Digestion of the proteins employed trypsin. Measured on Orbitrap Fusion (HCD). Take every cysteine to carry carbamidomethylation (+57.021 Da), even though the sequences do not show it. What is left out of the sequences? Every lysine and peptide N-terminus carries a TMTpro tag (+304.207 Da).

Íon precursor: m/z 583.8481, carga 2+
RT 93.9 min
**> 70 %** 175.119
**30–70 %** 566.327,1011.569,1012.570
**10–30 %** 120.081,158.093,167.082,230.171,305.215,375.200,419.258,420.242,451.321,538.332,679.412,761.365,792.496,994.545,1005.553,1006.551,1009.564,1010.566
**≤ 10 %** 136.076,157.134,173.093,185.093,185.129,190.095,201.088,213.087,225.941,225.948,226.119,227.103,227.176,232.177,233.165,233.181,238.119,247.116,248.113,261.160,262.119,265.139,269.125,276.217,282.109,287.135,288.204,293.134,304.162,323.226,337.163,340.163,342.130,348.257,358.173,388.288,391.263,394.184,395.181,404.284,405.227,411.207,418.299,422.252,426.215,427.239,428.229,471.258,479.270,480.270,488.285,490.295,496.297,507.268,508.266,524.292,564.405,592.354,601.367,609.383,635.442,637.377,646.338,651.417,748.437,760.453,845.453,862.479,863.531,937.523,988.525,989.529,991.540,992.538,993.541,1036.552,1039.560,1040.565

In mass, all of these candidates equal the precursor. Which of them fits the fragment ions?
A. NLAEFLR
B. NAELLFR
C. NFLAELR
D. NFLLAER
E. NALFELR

D
Count the b and y ions that match: 4 for A, 4 for B, 8 for C, 11 for D and 5 for E.

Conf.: 0.99
Matched peaks:
m/z 175.119: y1 +R
m/z 304.162: y2 +E
m/z 375.200: y3 +A
m/z 488.285: y4 +L
m/z 601.367: y5 +L
m/z 748.437: y6 +F
m/z 419.258: b1 +N
m/z 566.327: b2 +F
m/z 679.412: b3 +L
m/z 792.496: b4 +L
m/z 863.531: b5 +A
m/z 158.093: y1-NH3
m/z 287.135: y2-NH3
m/z 358.173: y3-NH3
m/z 471.258: y4-NH3
m/z 391.263: a1
m/z 538.332: a2
m/z 651.417: a3
m/z 120.081: immonium F
m/z 305.215: tag ion